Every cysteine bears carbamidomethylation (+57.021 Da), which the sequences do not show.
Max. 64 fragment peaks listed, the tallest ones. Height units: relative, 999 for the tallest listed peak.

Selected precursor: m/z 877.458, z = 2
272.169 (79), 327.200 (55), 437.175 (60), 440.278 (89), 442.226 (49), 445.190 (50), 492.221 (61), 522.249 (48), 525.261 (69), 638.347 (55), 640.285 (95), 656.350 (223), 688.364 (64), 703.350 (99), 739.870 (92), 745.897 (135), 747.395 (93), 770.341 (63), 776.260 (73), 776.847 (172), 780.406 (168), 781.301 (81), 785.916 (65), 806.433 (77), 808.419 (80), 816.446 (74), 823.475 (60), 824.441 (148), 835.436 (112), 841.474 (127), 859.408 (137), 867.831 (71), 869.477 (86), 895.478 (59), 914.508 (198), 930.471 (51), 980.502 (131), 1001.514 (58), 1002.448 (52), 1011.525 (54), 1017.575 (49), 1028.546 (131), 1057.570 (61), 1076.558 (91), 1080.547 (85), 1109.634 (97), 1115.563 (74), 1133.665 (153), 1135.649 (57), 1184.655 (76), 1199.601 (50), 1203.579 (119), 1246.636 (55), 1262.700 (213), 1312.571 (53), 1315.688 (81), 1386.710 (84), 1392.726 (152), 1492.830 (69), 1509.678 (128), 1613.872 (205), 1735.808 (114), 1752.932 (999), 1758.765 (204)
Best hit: IIAEQTPAPIVEEVSAS - fairly high, 90%
Elemental formula: C77H128N18O28
Monoisotopic mass: 1752.9145 Da
Share of listed intensity explained: 17%
Cleavages seen: 6 of 16
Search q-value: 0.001
Source protein: MoaB/Mog domain-containing protein (PDIGIT_LOCUS2038, A0A9W4U6E9)
Protein positions: 273-289
Protein's organism: Periconia digitata
Neutral mass: 1752.901 Da
Specificity: one end was not made by the enzyme
Marked peaks: 656.350 = b6, 1262.700 = b12, 1133.665 = b11, 824.441 = b8, 1080.547 = y11-H2O, 806.433 = b8-H2O, 492.221 = y5, 1001.514 = y10, 638.347 = b6-H2O, 930.471 = y9, 1199.601 = y12, 1017.575 = b10-NH3

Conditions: The sample was obtained from Periconia digitata. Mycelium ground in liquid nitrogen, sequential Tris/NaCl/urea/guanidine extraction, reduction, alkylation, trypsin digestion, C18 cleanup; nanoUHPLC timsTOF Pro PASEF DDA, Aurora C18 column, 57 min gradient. The sample: strain: Y3 (CNCM I-4278); material: mycelium. The proteins had been digested by trypsin. Which instrument? timsTOF Pro.